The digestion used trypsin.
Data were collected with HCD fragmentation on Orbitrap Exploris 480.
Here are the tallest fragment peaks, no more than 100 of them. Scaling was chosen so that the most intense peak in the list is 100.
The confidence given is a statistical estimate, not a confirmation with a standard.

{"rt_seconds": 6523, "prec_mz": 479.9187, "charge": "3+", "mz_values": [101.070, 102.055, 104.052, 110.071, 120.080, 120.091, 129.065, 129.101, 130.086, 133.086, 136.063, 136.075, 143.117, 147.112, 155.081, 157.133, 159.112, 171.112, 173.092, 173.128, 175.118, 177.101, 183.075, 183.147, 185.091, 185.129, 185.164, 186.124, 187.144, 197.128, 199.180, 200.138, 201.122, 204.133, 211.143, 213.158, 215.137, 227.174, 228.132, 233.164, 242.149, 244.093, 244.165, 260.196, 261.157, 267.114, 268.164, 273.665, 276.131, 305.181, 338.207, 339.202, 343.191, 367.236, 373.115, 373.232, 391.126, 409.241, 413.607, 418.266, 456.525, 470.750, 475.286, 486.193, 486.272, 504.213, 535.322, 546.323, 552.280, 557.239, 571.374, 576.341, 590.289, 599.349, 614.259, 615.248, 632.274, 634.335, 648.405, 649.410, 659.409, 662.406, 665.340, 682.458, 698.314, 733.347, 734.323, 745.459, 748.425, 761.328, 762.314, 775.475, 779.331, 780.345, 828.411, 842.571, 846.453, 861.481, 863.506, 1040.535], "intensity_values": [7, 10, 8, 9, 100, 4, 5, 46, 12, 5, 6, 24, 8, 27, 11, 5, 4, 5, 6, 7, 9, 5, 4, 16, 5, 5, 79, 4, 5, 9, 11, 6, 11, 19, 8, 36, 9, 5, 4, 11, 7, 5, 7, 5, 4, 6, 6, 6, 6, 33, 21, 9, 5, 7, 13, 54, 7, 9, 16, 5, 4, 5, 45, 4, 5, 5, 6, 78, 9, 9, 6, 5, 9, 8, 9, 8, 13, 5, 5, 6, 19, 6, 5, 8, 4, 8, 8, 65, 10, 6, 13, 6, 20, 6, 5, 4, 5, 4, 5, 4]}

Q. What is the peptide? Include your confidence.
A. {"ENM[+15.9949]LAGFIAGITGK": "99%"}

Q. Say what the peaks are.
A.
  102.06 a1
  104.05 immonium M
  120.08 immonium F
  129.10 y1-H2O
  130.09 y1-NH3
  147.11 y1
  186.12 y2-H2O
  201.12 y4-NH3++
  204.13 y2
  242.15 int(LAG)
  244.09 b2
  273.67 y6++
  276.13 int(AGF)
  305.18 y3
  373.12 b3-H2O
  391.13 b3
  418.27 y4
  475.29 y5
  486.19 b4-H2O
  504.21 b4
  546.32 y6
  557.24 b5-H2O
  614.26 b6-H2O
  615.25 b6-NH3
  632.27 b6
  659.41 y7
  761.33 b7-H2O
  762.31 b7-NH3
  779.33 b7
  863.51 y9

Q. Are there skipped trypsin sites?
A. Zero.

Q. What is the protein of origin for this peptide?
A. Peptidyl-prolyl cis-trans isomerase (EAJ06_00045, A0A4Q5HIP4, Bacteroides intestinalis), residues 116 to 129; number of other genes with the same peptide: 2.

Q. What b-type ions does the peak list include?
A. b2, b3, b4, b6 and b7.